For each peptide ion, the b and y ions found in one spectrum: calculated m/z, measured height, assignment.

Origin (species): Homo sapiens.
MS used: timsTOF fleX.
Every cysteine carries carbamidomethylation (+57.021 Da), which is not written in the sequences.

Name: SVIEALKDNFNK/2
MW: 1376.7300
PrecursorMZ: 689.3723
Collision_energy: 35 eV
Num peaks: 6
765.389 261 y(6)
856.477 565 b(8)
878.473 760 y(7)
949.510 999 y(8)
970.520 695 b(9)
1078.553 803 y(9)

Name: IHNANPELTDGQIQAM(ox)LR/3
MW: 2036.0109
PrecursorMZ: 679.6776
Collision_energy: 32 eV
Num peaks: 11
647.326 471 b(6)
702.349 999 b(13)++
776.369 528 b(7)
801.401 509 y(14)++
889.453 339 b(8)
932.498 490 y(8)
990.500 999 b(9)
1047.525 905 y(9)
1105.527 829 b(10)
1148.573 867 y(10)
1162.549 754 b(11)

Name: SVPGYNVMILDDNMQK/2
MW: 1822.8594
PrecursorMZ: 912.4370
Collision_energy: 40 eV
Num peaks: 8
635.282 999 y(5)
848.397 364 b(8)
863.393 175 y(7)
961.481 661 b(9)
976.477 594 y(8)
1074.565 338 b(10)
1107.517 459 y(9)
1206.586 500 y(10)

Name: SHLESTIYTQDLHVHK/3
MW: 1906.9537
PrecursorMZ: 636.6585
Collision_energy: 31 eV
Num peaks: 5
768.389 999 b(7)
876.469 285 y(7)
931.452 785 b(8)
977.516 500 y(8)
1140.580 274 y(9)

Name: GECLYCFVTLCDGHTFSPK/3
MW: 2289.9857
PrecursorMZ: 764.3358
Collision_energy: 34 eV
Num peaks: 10
834.879 716 y(14)++
888.421 113 y(8)
907.371 528 b(15)++
916.411 575 y(15)++
930.348 104 b(7)
972.953 565 y(16)++
1029.417 349 b(8)
1048.452 207 y(9)
1052.968 999 y(17)++
1161.536 443 y(10)

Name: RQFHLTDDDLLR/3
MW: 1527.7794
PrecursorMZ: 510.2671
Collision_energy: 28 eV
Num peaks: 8
621.299 290 b(10)++
746.368 154 y(6)
847.416 62 y(7)
898.453 185 b(7)
960.500 999 y(8)
1013.480 345 b(8)
1128.507 481 b(9)
1241.591 166 b(10)

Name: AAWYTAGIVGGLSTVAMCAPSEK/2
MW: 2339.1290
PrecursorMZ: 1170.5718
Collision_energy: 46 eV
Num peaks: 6
893.386 425 y(8)
933.483 949 b(9)
990.504 999 b(10)
992.454 250 y(9)
1047.526 275 b(11)
1093.502 500 y(10)

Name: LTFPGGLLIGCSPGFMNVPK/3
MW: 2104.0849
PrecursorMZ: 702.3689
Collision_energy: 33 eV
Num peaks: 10
799.471 436 b(8)
872.450 491 y(17)++
889.460 999 y(8)
912.555 708 b(9)
945.984 418 y(18)++
969.577 545 b(10)
976.492 944 y(9)
1129.607 400 b(11)
1136.523 636 y(10)
1193.544 563 y(11)

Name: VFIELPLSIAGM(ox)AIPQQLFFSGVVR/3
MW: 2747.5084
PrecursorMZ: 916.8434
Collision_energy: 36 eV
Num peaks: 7
899.524 220 b(8)
1012.608 474 b(9)
1052.589 423 y(9)
1074.088 390 y(20)++
1083.645 169 b(10)
1130.630 694 y(21)++
1277.700 999 y(11)

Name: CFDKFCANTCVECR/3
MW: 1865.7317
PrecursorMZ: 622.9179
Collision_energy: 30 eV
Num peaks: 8
563.261 999 y(4)
858.327 428 b(6)
929.364 785 b(7)
938.382 714 y(7)
1009.419 500 y(8)
1043.407 856 b(8)
1144.455 660 b(9)
1169.450 749 y(9)

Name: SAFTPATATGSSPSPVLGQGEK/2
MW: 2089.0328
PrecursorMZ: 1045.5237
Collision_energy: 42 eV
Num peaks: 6
827.462 999 y(8)
848.415 353 b(9)
905.436 830 b(10)
992.468 860 b(11)
1011.547 753 y(10)
1098.579 676 y(11)

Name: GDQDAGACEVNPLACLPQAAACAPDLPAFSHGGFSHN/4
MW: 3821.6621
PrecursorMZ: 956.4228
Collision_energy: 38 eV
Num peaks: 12
579.260 363 y(11)++
693.315 999 y(13)++
857.376 772 y(16)++
892.894 726 y(17)++
904.310 772 b(9)
928.413 878 y(18)++
963.931 303 y(19)++
1003.379 848 b(10)
1076.487 741 y(21)++
1117.422 818 b(11)
1133.029 484 y(22)++
1157.512 424 y(11)

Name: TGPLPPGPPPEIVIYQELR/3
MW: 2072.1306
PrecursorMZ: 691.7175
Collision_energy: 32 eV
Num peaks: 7
804.443 516 y(14)++
821.452 999 y(6)
852.970 782 y(15)++
920.520 833 y(7)
1033.604 366 y(8)
1040.541 333 b(11)
1153.625 500 b(12)